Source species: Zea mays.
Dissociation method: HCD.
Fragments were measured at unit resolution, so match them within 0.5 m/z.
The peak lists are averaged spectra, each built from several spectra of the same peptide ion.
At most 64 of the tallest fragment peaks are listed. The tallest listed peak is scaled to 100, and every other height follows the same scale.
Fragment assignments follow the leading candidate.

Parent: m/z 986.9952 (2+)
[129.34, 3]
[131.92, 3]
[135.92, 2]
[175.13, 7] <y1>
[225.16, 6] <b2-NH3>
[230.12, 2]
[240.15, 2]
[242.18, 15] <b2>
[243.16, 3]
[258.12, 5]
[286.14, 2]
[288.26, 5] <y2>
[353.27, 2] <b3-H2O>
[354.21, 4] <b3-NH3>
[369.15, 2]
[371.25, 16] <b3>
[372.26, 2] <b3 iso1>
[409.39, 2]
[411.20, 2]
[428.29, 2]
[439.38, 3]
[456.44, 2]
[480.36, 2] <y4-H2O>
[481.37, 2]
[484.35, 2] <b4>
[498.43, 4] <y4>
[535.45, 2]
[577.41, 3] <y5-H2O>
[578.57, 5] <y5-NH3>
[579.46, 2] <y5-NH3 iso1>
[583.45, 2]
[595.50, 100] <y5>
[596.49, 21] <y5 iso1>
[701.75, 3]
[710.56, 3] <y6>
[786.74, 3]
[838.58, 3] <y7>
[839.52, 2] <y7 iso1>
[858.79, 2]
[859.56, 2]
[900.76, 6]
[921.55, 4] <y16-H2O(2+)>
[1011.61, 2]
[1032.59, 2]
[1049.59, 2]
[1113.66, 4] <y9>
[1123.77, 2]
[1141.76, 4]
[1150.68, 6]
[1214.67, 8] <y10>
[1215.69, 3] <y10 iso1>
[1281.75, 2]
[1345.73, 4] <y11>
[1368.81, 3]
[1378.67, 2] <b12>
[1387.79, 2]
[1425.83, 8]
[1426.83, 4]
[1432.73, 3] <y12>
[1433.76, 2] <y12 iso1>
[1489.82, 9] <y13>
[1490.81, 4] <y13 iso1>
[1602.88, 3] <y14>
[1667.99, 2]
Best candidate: LQELGSMTQM(ox)QDPPLLR
Estimated confidence: almost certain, 98%
Modifications: oxidation on M10 | Theoretical neutral mass: 1971.9758 Da | Backbone bonds with an ion: 13 of 16 | Residues the ladder does not order: L1-Q2, Q9-M10, P14-L15